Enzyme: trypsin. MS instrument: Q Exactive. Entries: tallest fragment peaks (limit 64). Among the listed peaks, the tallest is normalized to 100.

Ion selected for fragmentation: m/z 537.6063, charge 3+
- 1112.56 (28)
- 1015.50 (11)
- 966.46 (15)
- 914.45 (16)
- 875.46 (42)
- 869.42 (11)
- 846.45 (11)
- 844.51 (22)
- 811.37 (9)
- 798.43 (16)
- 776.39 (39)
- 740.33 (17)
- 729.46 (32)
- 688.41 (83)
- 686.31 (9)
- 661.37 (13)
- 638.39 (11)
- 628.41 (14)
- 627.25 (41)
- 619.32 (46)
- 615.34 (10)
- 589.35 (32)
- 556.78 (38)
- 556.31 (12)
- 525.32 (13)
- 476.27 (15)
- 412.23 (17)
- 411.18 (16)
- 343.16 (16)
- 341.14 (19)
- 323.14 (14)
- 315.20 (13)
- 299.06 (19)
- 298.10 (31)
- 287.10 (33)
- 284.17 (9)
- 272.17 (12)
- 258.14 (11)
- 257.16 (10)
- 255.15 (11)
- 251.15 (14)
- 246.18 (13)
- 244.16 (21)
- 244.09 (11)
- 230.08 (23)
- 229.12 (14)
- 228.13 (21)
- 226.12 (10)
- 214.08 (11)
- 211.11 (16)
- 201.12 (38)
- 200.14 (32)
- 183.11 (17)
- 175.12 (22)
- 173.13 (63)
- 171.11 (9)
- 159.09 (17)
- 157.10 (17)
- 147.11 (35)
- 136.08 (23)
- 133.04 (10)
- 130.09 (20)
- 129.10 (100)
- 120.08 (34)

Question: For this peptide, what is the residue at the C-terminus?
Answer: K, that is, lysine.

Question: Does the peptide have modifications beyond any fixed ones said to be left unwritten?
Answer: No, there is none to report.

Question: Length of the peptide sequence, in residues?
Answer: 14 residues.

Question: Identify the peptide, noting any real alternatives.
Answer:
1) GVNLDPTDDKFYVK (99%)

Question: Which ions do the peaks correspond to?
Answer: Imm-F at 120.08 | a2 at 129.10 | y1-NH3 at 130.09 | Imm-Y at 136.08 | y1 at 147.11 | b2 at 157.10 | y2 at 246.18 | internal NLD at 343.16 | y4 at 556.31 | y9 2+ at 556.78 | y7 at 914.45 | y8 at 1015.50 | y9 at 1112.56
Probable co-eluting peptide: SLVDQAFAPK, 2+, precursor 538.29. Ions: b2 at 201.12 | y2 at 244.16 | y3 at 315.20 | y6 at 661.37 | y7 at 776.39 | y8 at 875.46